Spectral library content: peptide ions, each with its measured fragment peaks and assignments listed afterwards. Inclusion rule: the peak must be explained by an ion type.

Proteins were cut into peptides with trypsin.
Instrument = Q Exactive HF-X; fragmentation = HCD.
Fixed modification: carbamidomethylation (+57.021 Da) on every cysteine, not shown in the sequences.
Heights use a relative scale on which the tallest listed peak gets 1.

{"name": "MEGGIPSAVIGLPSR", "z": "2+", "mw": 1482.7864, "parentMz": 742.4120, "mz": [104.05,175.12,185.09,185.17,213.16,228.14,233.10,238.12,244.10,256.13,261.09,318.12,347.14,355.20,357.18,375.14,460.23,468.29,472.29,488.22,498.80,529.32,642.40,812.51,899.55,978.59,996.60,1109.68,1166.70,1223.73], "abundance": [0.08,0.02,0.01,0.01,0.01,0.09,0.07,0.01,0.04,0.03,0.13,0.04,0.02,0.04,0.10,0.25,0.25,0.03,0.01,0.07,0.07,0.08,0.08,0.03,0.04,0.01,1.00,0.01,0.01,0.06], "annotation": ["immonium M","y1","int(PS)","int(VI-CO)","int(VI)","int(GGI)","a2","int(PSA-H2O)","int(EGG)","int(PSA)","b2","b3","a4","int(GIPS)","int(EGGI)","b4","a5","int(PSAVI)","y4","b5","y10++","y5","y6","y8","y9","y10-H2O","y10","y11","y12","y13"]}
Probability correct: 0.99

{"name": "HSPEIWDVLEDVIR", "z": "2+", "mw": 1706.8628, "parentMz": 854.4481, "mz": [102.06,110.07,175.12,197.11,199.11,207.09,225.10,227.11,314.14,340.19,387.28,502.30,564.28,631.34,742.40,744.43,843.51,845.45,958.53,1144.62,1257.69,1483.80,1570.80], "abundance": [0.03,0.42,0.07,0.10,0.03,0.03,1.00,0.07,0.05,0.04,0.09,0.04,0.05,0.04,0.12,0.06,0.10,0.49,0.08,0.18,0.06,0.58,0.05], "annotation": ["immonium E","immonium H","y1","a2","int(PE-CO)","b2-H2O","b2","int(PE)","int(SPE)","int(PEI)","y3","y4","b5","y5","y12++","y6","y7","p-H2O++","y8","y9","y10","y12","y13"]}
Probability correct: 0.99

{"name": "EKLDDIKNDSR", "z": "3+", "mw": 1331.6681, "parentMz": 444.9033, "mz": [102.06,175.12,240.14,262.15,310.17,344.15,353.23,366.71,377.18,438.90,439.24,468.25,481.74,491.23,538.28,583.28,602.29,619.32], "abundance": [0.25,0.30,0.45,1.00,0.31,0.18,0.17,0.54,0.14,0.39,0.39,0.13,0.24,0.98,0.39,0.31,0.17,0.25], "annotation": ["a1","y1","b2-H2O","y2","y5++","int(LDD)","b3-H2O","y6++","y3","p-H2O+++","p-H2O+++ isotope","b4-H2O","y8++","y4","y9++","b5-H2O","y5-NH3","y5"]}
Probability correct: 0.99

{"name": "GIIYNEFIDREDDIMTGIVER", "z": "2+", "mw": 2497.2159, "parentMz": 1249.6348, "mz": [112.09,120.08,143.12,157.11,158.09,171.12,175.12,229.12,278.12,284.20,287.14,304.17,386.21,403.24,516.21,516.32,573.34,673.33,674.40,690.35,717.37,774.88,805.43,820.40,837.43,904.96,918.52,969.47,1017.99,1026.50,1033.55,1065.54,1148.58,1221.12,1240.64,1241.12,1259.61,1277.61,1350.69,1416.69,1433.72,1465.72,1531.74,1580.75,1644.82,1693.82], "abundance": [0.03,0.03,0.03,0.03,0.03,0.03,0.56,0.03,0.02,0.09,0.04,0.06,0.08,0.09,0.03,0.02,0.08,0.03,0.08,0.03,0.70,0.03,0.08,0.03,0.04,0.15,1.00,0.04,0.02,0.03,0.45,0.09,0.07,0.05,0.18,0.34,0.03,0.06,0.04,0.03,0.13,0.26,0.05,0.47,0.02,0.03], "annotation": ["immonium R-NH3","immonium F","a2","y1-H2O","y1-NH3","b2","y1","int(ID)","int(YN)","b3","y2-NH3","y2","y3-NH3","y3","int(DRED)","y4","y5","b6-NH3","y6","b6","y12++","y13++","y7","b7-NH3","b7","y15++","y8","y16++","y17-NH3++","y17++","y9","b9","y10","y20++","p-H2O++","p-NH3++","y11-H2O","y11","b11","y12-NH3","y12","b12","y13-NH3","b13","y14-NH3","b14"]}
Probability correct: 0.99

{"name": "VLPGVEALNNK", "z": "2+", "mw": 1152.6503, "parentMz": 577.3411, "mz": [127.09,129.10,130.09,147.11,155.08,157.10,185.17,201.13,213.16,229.12,244.13,254.15,261.16,375.20,383.20,454.24,462.26,462.75,471.26,488.29,670.36,688.37,787.44,844.46,924.49,941.52], "abundance": [0.04,0.22,0.06,0.14,0.26,0.02,0.42,0.04,0.16,0.02,0.04,0.14,0.11,0.07,0.11,0.07,0.03,0.06,1.00,0.06,0.03,0.16,0.10,0.19,0.05,0.26], "annotation": ["int(PG-CO)","y1-H2O","y1-NH3","y1","int(PG)","int(GV)","a2","int(VE-CO)","b2","int(VE)","y2-NH3","int(PGV)","y2","y3","int(PGVE)","int(PGVEA)","y9-H2O++","y9-NH3++","y9++","y4","y6-H2O","y6","y7","y8","y9-NH3","y9"]}
Probability correct: 0.99